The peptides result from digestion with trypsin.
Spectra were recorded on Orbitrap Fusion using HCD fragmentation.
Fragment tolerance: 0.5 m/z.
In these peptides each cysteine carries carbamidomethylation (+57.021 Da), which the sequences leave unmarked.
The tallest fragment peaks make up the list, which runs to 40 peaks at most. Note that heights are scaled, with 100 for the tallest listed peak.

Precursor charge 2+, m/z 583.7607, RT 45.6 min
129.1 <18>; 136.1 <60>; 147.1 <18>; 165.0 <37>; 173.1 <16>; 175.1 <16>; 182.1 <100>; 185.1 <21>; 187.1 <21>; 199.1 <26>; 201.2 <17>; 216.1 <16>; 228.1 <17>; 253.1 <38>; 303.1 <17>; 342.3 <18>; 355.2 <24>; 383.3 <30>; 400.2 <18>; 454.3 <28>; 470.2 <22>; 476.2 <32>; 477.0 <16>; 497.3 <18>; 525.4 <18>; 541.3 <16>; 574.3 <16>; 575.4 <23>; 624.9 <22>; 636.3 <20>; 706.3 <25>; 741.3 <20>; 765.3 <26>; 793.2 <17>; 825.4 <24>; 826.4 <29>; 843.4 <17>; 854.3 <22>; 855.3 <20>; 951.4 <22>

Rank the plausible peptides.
{"GMNASPEGVAAY": "confident, 99%"}

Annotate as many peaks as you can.
Imm-Y 136.1, y1 182.1, y2 253.1, b3 303.1, b6-17 541.3, y7 706.3, y8 793.2, b9-18 825.4, b9-17 826.4, b9 843.4

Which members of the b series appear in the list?
b3 and b9.

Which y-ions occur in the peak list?
y1, y2, y7 and y8.